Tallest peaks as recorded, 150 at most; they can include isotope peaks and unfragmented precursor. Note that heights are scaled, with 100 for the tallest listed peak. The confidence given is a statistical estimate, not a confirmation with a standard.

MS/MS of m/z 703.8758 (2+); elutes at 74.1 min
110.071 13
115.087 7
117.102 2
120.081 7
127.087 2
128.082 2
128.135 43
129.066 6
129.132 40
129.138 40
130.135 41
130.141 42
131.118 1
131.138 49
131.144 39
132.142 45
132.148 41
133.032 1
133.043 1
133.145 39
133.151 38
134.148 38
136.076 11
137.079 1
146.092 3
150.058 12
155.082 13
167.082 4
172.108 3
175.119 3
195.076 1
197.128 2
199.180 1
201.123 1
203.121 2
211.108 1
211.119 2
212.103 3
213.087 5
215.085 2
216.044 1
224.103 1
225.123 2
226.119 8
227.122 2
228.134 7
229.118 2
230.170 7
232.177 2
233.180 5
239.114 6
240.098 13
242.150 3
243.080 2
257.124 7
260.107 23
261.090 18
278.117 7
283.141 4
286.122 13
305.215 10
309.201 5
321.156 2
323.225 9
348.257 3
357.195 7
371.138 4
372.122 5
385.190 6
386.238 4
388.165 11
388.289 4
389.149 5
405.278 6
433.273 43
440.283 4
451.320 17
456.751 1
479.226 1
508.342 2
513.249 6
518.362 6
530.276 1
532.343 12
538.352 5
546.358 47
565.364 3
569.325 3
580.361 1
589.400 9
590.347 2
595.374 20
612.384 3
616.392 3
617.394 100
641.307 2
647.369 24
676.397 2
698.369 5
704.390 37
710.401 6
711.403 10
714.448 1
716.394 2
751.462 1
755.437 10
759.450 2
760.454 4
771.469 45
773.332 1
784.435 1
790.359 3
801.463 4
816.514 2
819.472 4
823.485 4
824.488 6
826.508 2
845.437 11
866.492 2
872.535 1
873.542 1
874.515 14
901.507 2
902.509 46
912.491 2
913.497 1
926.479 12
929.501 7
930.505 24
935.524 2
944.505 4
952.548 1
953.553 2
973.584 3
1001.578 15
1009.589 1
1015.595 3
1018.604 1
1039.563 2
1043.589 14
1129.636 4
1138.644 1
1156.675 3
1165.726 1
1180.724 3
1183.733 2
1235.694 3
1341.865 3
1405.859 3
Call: [TMTpro]-QLAPGMVQQM
Conf.: firm
Other possibilities: nothing close
Modifications: a TMTpro tag on the N-terminus; Calculated mass: 1405.7382 Da; Error: -0.8 ppm; Intensity explained: 67%; Protein: DnaJ homolog subfamily A member 2 (Dnaja2, O35824); Residues: 173-182; Measured neutral mass: 1405.737 Da; Peptide ends: one end was not made by the enzyme
Interpreted peaks: {"127.09": "internal PG-CO", "128.14": "reporter ion", "129.13": "reporter ion", "129.14": "reporter ion", "130.14": "reporter ion", "130.14": "reporter ion", "131.14": "reporter ion", "131.14": "reporter ion", "132.14": "reporter ion", "132.15": "reporter ion", "133.15": "reporter ion", "133.15": "reporter ion", "134.15": "reporter ion", "150.06": "y1", "155.08": "internal PG", "226.12": "internal APG", "227.12": "internal APG M+1", "228.13": "internal VQ", "257.12": "internal QQ", "260.11": "y2-H2O", "261.09": "y2-NH3", "278.12": "y2", "286.12": "internal PGM", "305.22": "whole tag", "385.19": "internal PGMV", "388.17": "y3-H2O", "389.15": "y3-NH3", "405.28": "a1", "433.27": "b1", "513.25": "internal PGMVQ", "518.36": "a2", "546.36": "b2", "589.40": "a3", "617.39": "b3", "641.31": "internal PGMVQQ", "714.45": "b4", "771.47": "b5", "773.33": "y7-NH3", "790.36": "y7", "874.52": "a6", "902.51": "b6", "973.58": "a7", "1001.58": "b7", "1129.64": "b8"}

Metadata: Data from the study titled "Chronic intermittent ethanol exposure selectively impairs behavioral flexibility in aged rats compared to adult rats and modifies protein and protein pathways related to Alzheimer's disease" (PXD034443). Sample from Rattus norvegicus. Conditions of this sample: material: hippocampus; time: aged (70 weeks old at start); tmt mix: ethanol gavage and water gavage rats; fraction: 3. Digestion protease: trypsin. The peptides were measured on Q Exactive HF.